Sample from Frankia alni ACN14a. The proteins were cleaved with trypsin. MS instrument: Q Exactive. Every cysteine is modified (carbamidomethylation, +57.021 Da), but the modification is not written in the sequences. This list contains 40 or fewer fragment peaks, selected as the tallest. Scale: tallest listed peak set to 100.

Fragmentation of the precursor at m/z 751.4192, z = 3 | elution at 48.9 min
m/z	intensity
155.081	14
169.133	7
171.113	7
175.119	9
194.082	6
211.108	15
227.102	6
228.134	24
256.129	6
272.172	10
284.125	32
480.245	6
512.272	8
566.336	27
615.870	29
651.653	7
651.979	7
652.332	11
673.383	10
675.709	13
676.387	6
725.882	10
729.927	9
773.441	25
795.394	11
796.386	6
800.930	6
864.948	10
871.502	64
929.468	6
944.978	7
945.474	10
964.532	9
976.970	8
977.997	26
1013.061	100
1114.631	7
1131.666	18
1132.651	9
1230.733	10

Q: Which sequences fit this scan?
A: VQPGEPVSLDVPPAPVLERPR, near certain, 99%

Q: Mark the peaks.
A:
y1	175.12
y2	272.17
y10	1131.67
y10^2+	566.34
y11	1230.73
y11^2+	615.87
y12^2+	673.38
y13^2+	729.93
y14^2+	773.44
y16^2+	871.50
y18^2+	964.53
y19^2+	1013.06
y19^3+	675.71
b2	228.13
y10-NH3	1114.63
b2-NH3	211.11
int. PG	155.08
int. EP	227.10
int. PGE	284.13
int. PGEPV	480.25
int. PVSLD	512.27